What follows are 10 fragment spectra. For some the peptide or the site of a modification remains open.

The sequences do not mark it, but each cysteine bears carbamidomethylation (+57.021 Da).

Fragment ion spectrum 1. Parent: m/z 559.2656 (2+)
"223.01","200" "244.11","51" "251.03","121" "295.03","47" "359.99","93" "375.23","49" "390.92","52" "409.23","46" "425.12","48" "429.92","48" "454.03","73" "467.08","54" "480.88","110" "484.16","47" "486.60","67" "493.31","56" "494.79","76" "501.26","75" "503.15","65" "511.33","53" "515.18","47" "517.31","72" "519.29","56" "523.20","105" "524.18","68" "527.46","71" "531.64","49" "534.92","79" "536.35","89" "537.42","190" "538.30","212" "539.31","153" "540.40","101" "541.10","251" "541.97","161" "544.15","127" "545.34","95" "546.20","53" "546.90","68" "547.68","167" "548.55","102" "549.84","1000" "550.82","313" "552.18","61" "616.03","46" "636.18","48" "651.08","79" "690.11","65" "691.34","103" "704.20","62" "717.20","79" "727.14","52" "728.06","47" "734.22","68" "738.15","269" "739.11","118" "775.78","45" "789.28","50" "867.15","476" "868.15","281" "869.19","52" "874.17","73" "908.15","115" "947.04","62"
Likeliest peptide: SYESIM[+15.9949]FPK 0.99
Mods: oxidation on M6
Molecular formula: C51H76N10O16S
Theoretical neutral mass: 1116.5161 Da
Bonds covered: 6 of 8
Observed mass: 1116.517 Da
Order not shown by the fragments: S1-Y2, P8-K9
Peak identities: a2 at 223.01, y2 at 244.11, b2 at 251.03, y3 at 390.92, b4 at 467.08, y4 at 538.30, precursor-H2O^2 at 549.84, y5 at 651.08, b6 at 727.14, y6 at 738.15, y6 iso1 at 739.11, y7 at 867.15, y7 iso1 at 868.15, b7 at 874.17

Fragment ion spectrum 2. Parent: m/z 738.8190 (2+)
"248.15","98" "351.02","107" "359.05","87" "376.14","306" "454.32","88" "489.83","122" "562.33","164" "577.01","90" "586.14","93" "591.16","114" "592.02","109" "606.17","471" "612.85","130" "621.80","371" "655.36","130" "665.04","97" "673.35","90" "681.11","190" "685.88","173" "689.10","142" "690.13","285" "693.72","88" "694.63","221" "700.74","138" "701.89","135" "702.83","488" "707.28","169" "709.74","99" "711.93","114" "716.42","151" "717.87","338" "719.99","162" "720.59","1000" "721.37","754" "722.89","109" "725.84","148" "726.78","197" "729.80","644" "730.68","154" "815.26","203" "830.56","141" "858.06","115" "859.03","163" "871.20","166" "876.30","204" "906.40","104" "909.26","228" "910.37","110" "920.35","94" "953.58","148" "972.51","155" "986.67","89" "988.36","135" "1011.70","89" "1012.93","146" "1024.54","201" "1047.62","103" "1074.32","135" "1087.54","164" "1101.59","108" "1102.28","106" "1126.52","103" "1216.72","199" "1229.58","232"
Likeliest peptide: SFAFDSDTPGTGM[+15.9949]K 0.99
Mods: oxidation on M13
Molecular formula: C63H93N15O24S
Theoretical neutral mass: 1475.6239 Da
Bonds covered: 6 of 13
Observed mass: 1475.623 Da
Order not shown by the fragments: S1-F2, F4-D5, S6-D7, P9-T11, G12-K14
Peak identities: y3 at 351.02, y11^2 at 586.14, y6 at 606.17, y12^2 at 621.80, y7 at 707.28, precursor-H2O^2 at 729.80, b8 at 871.20, y9 at 909.26, y9 iso1 at 910.37, b11 at 1126.52

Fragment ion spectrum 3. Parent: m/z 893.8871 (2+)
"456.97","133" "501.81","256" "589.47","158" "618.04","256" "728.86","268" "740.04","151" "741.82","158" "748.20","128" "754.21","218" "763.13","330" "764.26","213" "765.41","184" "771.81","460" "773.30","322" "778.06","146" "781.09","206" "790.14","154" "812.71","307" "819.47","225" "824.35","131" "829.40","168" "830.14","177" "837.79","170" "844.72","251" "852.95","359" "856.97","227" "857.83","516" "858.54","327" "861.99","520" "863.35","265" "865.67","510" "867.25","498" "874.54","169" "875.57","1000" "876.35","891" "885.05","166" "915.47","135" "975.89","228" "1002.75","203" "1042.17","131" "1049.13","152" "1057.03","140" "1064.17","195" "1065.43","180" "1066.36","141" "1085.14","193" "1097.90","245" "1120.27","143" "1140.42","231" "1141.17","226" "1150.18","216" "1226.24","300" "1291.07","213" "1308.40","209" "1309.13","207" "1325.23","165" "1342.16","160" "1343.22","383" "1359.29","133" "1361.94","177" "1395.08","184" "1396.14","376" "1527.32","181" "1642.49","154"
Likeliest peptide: MLM[+15.9949]SGGEQM[+15.9949]TDEALNK 0.80; else M[+15.9949]LMSGGEQM[+15.9949]TDEALNK 0.10
The doubt is over which residue is modified.
Observed mass: 1785.760 Da
Peak identities (best match): y14^2 at 771.81, precursor-H2O^2 at 885.05, y9 at 1065.43, y9 iso1 at 1066.36, y12 at 1308.40

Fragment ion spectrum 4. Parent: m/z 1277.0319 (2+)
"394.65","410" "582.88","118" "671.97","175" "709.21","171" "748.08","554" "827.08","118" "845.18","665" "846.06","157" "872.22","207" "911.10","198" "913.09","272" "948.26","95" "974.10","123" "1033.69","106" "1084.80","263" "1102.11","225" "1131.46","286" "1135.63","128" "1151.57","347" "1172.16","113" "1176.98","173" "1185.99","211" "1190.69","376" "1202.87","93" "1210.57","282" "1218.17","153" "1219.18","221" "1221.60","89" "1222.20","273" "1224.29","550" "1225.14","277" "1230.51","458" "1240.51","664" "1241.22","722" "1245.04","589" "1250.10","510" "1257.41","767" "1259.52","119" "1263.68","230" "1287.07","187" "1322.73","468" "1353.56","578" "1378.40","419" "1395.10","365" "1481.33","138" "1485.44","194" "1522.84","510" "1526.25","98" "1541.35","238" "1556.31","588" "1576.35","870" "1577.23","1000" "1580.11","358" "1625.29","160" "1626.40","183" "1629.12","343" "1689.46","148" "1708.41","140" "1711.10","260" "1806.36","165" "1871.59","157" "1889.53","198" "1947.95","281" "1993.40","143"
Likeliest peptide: GTESDASSELPTEM[+15.9949]QEPQEDSNR 0.90
Mods: oxidation on M14
Molecular formula: C99H157N29O48S
Theoretical neutral mass: 2552.0456 Da
Bonds covered: 7 of 22
Observed mass: 2552.049 Da
Order not shown by the fragments: G1-E9, P11-T12, E13-M14, Q18-R23
Peak identities: y6 at 748.08, y7-H2O at 827.08, y7 at 845.18, y8 at 974.10, y9 at 1102.11, y11 at 1378.40, y13 at 1576.35, y13 iso1 at 1577.23, y14 at 1689.46, b16 at 1708.41

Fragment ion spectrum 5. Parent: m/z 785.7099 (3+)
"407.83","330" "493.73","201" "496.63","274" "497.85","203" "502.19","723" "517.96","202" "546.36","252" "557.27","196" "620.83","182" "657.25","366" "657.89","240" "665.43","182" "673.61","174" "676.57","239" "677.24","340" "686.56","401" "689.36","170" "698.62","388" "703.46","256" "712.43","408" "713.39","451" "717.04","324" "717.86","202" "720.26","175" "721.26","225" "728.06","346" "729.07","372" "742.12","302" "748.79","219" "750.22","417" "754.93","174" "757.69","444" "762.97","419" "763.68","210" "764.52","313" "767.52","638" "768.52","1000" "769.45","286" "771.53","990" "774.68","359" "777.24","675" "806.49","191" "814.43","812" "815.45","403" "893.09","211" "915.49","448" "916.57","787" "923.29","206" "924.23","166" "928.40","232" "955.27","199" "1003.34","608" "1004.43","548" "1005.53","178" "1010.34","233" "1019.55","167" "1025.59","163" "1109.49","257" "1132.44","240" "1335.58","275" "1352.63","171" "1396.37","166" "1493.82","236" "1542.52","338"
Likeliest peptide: TPEPQEQLSVNEPM[+15.9949]IQDQQK 0.90
Mods: oxidation on M14
Molecular formula: C98H159N27O38S
Theoretical neutral mass: 2354.1060 Da
Bonds covered: 5 of 19
Observed mass: 2354.108 Da
Order not shown by the fragments: T1-L8, P13-K20
Peak identities: b10-H2O^2 at 546.36, y11^2 at 673.61, b12^2 at 677.24, y12^2 at 717.04, y15-H2O^2 at 893.09, b8 at 923.29, y8 at 1003.34, b9 at 1010.34, b10 at 1109.49, y9 at 1132.44, b12 at 1352.63

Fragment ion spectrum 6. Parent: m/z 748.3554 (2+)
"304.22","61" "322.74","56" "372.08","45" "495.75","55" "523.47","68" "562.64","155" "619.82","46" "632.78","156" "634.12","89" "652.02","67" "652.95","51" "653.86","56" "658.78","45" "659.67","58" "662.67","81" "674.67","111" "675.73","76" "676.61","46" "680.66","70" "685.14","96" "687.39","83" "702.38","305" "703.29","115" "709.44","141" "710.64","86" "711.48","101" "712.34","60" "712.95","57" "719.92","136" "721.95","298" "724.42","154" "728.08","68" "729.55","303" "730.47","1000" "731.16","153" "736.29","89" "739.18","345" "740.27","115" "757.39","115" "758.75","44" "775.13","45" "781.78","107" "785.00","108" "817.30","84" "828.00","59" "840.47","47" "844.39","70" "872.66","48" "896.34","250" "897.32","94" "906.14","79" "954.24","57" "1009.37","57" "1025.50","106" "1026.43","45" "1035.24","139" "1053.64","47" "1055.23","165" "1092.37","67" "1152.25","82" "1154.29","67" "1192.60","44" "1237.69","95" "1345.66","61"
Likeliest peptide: EEIVEGHPTAEER 0.99
Mods: none
Molecular formula: C62H98N18O25
Theoretical neutral mass: 1494.6951 Da
Bonds covered: 6 of 12
Observed mass: 1494.696 Da
Order not shown by the fragments: G6-H7, P8-E11, E12-R13
Peak identities: y2 at 304.22, b3 at 372.08, y6 at 702.38, y6 iso1 at 703.29, precursor-H2O^2 at 739.18, y8 at 896.34, y8 iso1 at 897.32, y9 at 1025.50, y9 iso1 at 1026.43, b11 at 1192.60, y11 at 1237.69

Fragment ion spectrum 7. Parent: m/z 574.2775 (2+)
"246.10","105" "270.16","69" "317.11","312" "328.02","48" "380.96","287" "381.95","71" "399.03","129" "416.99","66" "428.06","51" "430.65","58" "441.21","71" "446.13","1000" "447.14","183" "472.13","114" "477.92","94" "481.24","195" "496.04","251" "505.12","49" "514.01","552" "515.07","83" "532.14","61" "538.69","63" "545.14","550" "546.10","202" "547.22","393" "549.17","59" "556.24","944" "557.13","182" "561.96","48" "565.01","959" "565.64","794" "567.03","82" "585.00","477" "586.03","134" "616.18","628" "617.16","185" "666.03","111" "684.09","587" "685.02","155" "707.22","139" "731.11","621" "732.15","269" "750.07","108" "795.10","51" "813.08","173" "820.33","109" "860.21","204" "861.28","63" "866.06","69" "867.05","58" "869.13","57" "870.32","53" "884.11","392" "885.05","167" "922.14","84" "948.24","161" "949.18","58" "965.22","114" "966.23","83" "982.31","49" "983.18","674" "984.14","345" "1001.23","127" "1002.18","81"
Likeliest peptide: EGTEDAVEAVK 0.99
Mods: none
Molecular formula: C47H78N12O21
Theoretical neutral mass: 1146.5404 Da
Bonds covered: 9 of 10
Observed mass: 1146.540 Da
Order not shown by the fragments: E1-G2
Peak identities: y2 at 246.10, y3 at 317.11, b4-H2O at 399.03, b4 at 416.99, y4-H2O at 428.06, y8^2 at 430.65, y4 at 446.13, y4 iso1 at 447.14, y9^2 at 481.24, b5-H2O at 514.01, b5-H2O iso1 at 515.07, b5 at 532.14, y5 at 545.14, y5 iso1 at 546.10, precursor-H2O^2 at 565.01, y6 at 616.18, y6 iso1 at 617.16, b7-H2O at 684.09, b7-H2O iso1 at 685.02, y7 at 731.11, y7 iso1 at 732.15, b8-H2O at 813.08, y8 at 860.21, y8 iso1 at 861.28, b10 at 1001.23, b10 iso1 at 1002.18

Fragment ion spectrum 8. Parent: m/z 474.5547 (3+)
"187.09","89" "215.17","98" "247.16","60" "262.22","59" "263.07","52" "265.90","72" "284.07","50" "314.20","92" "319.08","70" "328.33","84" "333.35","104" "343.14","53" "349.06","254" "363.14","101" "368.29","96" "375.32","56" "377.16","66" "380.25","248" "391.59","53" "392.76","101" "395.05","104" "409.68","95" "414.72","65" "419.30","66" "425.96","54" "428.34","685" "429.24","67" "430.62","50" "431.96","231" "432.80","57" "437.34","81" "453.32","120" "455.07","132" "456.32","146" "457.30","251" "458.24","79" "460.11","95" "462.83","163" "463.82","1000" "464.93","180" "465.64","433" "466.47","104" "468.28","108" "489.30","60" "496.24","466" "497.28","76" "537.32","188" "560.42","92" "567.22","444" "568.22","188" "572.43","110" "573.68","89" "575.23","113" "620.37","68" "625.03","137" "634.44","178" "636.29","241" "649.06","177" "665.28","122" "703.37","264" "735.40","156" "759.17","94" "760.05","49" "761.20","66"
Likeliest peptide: DAHAIM[+15.9949]EAAFSSR 0.99
Mods: oxidation on M6
Molecular formula: C59H92N18O21S
Theoretical neutral mass: 1420.6405 Da
Bonds covered: 8 of 12
Observed mass: 1420.642 Da
Order not shown by the fragments: D1-A2, H3-A4, I5-M6, S12-R13
Peak identities: b2 at 187.09, y2 at 262.22, y5^2 at 284.07, b6^2 at 328.33, y3 at 349.06, b4-H2O at 377.16, b7^2 at 392.76, b4 at 395.05, b8^2 at 428.34, b9^2 at 463.82, y4 at 496.24, y4 iso1 at 497.28, b10^2 at 537.32, y5 at 567.22, y5 iso1 at 568.22

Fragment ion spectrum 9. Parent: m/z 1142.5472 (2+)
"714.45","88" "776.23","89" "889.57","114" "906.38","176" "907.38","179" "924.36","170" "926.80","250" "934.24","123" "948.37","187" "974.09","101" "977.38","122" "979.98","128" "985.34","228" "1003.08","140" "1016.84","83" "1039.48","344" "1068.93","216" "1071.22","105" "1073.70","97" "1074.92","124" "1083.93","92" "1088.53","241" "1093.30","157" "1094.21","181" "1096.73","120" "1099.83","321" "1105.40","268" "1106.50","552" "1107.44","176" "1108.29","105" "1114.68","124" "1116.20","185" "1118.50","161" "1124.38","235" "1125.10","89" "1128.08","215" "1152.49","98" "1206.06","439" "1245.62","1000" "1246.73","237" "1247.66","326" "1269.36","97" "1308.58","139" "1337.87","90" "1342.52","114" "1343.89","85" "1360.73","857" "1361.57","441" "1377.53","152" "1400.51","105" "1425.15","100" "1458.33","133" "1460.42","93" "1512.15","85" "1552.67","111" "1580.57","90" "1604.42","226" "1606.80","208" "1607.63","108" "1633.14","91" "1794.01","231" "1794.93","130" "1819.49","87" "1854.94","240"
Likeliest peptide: NVLSTYFVDPNQSSQIDSNR 0.90
Mods: none
Molecular formula: C97H150N28O36
Theoretical neutral mass: 2283.0768 Da
Bonds covered: 6 of 19
Observed mass: 2283.080 Da
Order not shown by the fragments: N1-Y6, F7-V8, P10-Q12, Q15-I16, D17-R20
Peak identities: y6-H2O at 714.45, y8 at 906.38, b8-NH3 at 907.38, b8 at 924.36, b9 at 1039.48, b10-H2O at 1118.50, y11 at 1245.62, y11 iso1 at 1246.73, y12 at 1360.73, y12 iso1 at 1361.57, b14 at 1552.67, y14 at 1606.80, y14 iso1 at 1607.63, b16 at 1794.01, b16 iso1 at 1794.93

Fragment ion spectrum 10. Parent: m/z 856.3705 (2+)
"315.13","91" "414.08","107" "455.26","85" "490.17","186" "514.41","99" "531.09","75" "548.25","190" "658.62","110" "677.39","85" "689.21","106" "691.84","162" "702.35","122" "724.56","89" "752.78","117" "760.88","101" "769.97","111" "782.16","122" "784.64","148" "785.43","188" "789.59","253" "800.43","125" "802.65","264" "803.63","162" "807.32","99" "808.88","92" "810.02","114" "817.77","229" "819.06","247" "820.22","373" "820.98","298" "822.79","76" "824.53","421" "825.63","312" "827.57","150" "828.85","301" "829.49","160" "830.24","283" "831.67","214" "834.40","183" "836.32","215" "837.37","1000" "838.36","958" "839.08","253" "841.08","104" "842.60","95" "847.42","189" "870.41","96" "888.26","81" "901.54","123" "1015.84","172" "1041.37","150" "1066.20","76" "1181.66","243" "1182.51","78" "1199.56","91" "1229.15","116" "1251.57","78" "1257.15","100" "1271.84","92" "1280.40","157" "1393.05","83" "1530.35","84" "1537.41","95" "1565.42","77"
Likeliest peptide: SDTQVDEIM[+15.9949]ESEANK 0.99
Mods: oxidation on M9
Molecular formula: C67H110N18O32S
Theoretical neutral mass: 1710.7254 Da
Bonds covered: 5 of 14
Observed mass: 1710.726 Da
Order not shown by the fragments: S1-V5, D6-I8, E12-K15
Peak identities: b5-NH3 at 514.41, y5 at 548.25, y6 at 677.39, y7 at 824.53, precursor-H2O^2 at 847.42, b8-H2O at 870.41, y10 at 1181.66, y10 iso1 at 1182.51, b11 at 1251.57

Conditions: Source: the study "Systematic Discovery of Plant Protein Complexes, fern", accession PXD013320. The sample was prepared from Ceratopteris richardii. Native protein complexes of fern (Ceratopteris richardii) frond extract were separated by size exclusion chromatography to profile co-fractionating proteins. Runs are consecutive fractions of a single separation, with no treatment comparison. Cleavage enzyme: trypsin. The mass spectrometer used for acquisition was Orbitrap Fusion. Expect fragment mass errors of up to 0.5 m/z.